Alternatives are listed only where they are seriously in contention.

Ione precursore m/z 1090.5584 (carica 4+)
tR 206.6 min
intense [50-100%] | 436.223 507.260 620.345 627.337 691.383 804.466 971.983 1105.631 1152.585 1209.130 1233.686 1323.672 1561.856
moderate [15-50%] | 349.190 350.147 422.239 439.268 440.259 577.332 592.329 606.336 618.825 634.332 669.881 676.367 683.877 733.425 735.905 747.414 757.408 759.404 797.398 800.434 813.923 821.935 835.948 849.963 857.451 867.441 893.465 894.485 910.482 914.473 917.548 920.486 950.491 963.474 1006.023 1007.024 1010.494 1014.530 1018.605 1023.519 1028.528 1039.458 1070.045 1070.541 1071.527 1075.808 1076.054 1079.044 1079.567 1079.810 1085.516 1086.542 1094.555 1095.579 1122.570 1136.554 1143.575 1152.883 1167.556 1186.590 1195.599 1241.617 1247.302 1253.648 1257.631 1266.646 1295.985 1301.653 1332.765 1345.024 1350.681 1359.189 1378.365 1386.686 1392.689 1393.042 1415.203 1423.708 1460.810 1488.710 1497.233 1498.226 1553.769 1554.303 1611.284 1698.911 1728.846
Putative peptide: (+43.01)-AITKYGVKPHDIFEANDLFENTNHTQVQSTLLALASMAK
Probability correct: 90%
Formula: C193H304N52O61S | Calculated monoisotopic mass: 4358.2005 Da | Mass error: +0.9 ppm | From protein: Calponin-1 (CNN1, P51911) | Residues: 94-132 | Organism: Homo sapiens | Observed mass: 4358.204 Da
Annotation:
349.190: y3
350.147: internal-PHD
436.223: y4
439.268: b4-H2O
507.260: y5
618.825: b11-NH3 2+
620.345: b5
627.337: b11 2+
683.877: b12 2+
691.383: y7
757.408: b13 2+
759.404: b7-NH3
804.466: y8
821.935: b14 2+
849.963: y16 2+
857.451: b15 2+
914.473: b16 2+
917.548: y9
963.474: b17-NH3 2+
971.983: b17 2+
1006.023: y19-NH3 2+
1014.530: y19 2+
1018.605: y10
1028.528: b18 2+
1070.045: y20-H2O 2+
1070.541: y20-NH3 2+
1079.044: y20 2+
1085.516: b28 3+
1105.631: y11
1143.575: y21-H2O 2+
1152.585: y21 2+
1209.130: y22 2+
1233.686: y12
1247.302: b33 3+
1253.648: b11
1257.631: y23-H2O 2+
1266.646: y23 2+
1301.653: y35 3+
1323.672: y24 2+
1332.765: y13
1350.681: y25-NH3 2+
1359.189: y25 2+
1415.203: y26-NH3 2+
1423.708: y26 2+
1460.810: y14
1488.710: y27-NH3 2+
1497.233: y27 2+
1553.769: y28 2+
1561.856: y15
1611.284: y29 2+
1698.911: y16

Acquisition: Sample origin: Homo sapiens. Conditions of this sample: material: saphenous vein tissue; clinical group: normal saphenous vein; extract: 0.5 M NaCl extract. The protein sample was treated with trypsin for digestion. Peptides were fragmented with HCD.